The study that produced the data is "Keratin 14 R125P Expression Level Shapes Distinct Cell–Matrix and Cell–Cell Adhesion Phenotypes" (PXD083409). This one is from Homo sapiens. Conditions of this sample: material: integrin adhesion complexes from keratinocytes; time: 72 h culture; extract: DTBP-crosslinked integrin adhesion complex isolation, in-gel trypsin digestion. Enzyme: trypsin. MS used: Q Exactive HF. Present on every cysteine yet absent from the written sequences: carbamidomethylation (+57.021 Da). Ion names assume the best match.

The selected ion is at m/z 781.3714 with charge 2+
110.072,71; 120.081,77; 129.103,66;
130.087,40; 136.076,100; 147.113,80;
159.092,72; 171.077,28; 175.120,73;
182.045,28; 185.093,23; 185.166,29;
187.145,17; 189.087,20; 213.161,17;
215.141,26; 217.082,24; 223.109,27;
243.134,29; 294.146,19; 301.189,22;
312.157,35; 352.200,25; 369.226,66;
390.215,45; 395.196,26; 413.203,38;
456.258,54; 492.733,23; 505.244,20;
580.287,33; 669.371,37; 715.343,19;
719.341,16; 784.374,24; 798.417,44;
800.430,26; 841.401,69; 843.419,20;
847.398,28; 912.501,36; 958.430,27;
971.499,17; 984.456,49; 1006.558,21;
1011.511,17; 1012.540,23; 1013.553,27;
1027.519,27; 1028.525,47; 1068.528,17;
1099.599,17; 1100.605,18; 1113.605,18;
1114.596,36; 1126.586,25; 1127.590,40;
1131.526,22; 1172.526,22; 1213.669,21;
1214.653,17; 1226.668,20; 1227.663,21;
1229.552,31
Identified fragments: y1 +K = 147.113 | y3 +GW = 390.215 | y4 +D = 505.244 | y6 +DV = 719.341 | y7 +Q = 847.398 | y8 +H = 984.456 | y8(2+) = 492.733 | y9 +F = 1131.526 | b2 +[Formyl]-IT = 243.134 | b6 = 715.343 | b8 +QD = 958.430 | b10 +VD = 1172.526 | b11 +G = 1229.552 | y1-H2O = 129.103 | y1-NH3 = 130.087 | b3-H2O = 312.157 | b4-H2O = 413.203 | a2 = 215.141 | imm H = 110.072 | imm F = 120.081 | imm W = 159.092
Candidates:
1) [Formyl]-ITSTFHQDVDGWK	55%
2) ITS[Formyl]TFHQDVDGWK	25%
3) IT[Formyl]STFHQDVDGWK	10%
The peaks do not settle the modification site.
Protein match: Laminin subunit gamma-2 (LAMC2, Q13753); Location: 207-219; Taxon: Homo sapiens; Precursor neutral mass: 1560.728 Da